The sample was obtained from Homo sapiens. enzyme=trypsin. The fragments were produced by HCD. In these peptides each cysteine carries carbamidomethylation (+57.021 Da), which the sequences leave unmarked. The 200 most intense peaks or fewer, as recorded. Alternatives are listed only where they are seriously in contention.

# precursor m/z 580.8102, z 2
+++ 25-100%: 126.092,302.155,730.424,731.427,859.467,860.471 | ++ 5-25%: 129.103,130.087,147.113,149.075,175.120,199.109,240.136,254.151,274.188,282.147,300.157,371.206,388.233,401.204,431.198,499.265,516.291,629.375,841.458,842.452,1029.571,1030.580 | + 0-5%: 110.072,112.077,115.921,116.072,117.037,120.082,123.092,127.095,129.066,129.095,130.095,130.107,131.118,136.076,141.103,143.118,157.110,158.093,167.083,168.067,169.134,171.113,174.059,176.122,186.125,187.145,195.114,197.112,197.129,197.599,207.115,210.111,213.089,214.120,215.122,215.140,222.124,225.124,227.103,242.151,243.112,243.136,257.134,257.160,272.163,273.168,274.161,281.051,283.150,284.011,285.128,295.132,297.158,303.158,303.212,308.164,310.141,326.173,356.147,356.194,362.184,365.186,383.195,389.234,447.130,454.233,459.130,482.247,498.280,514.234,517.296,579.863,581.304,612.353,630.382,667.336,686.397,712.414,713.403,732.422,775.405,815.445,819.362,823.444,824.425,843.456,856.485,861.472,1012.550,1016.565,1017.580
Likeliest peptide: MK(ac)ETLQNVR (confidence 0.55) or (ac)-MKETLQNVR (confidence 0.40)
Protein match: Spartin (SPART, Q8N0X7)
Organism: Homo sapiens
Neutral mass: 1159.606 Da
Explained peaks, assuming the first: immonium K(ac)-NH3 = 126.092 | immonium K(ac)-NH3 M+1 = 127.095 | immonium K(ac) = 143.118 | y1-H2O = 157.110 | y1-NH3 = 158.093 | y1 = 175.120 | y1 M+1 = 176.122 | internal NV-CO = 186.125 | internal TL-CO = 187.145 | internal TL-H2O = 197.129 | internal NV = 214.120 | internal TL = 215.140 | internal LQ = 242.151 | internal QN = 243.112 | y2-NH3 = 257.160 | internal K(ac)E-CO = 272.163 | internal K(ac)E-CO M+1 = 273.168 | a2 = 274.161 | y2 = 274.188 | internal K(ac)E-H2O = 282.147 | internal K(ac)E-H2O M+1 = 283.150 | b2-NH3 = 285.128 | internal K(ac)E = 300.157 | b2 = 302.155 | b2 M+1 = 303.158 | internal LQN = 356.194 | y3-NH3 = 371.206 | internal K(ac)ET-H2O = 383.195 | y3 = 388.233 | y3 M+1 = 389.234 | internal K(ac)ET = 401.204 | b3 = 431.198 | y4-H2O = 498.280 | y4-NH3 = 499.265 | b4-H2O = 514.234 | y4 = 516.291 | y4 M+1 = 517.296 | y5-NH3 = 612.353 | y5 = 629.375 | y5 M+1 = 630.382 | y6-H2O = 712.414 | y6-NH3 = 713.403 | y6 = 730.424 | y6 M+1 = 731.427 | y7-H2O = 841.458 | y7 = 859.467 | y7 M+1 = 860.471 | y7 M+2 = 861.472 | y8-NH3 = 1012.550 | y8 = 1029.571 | y8 M+1 = 1030.580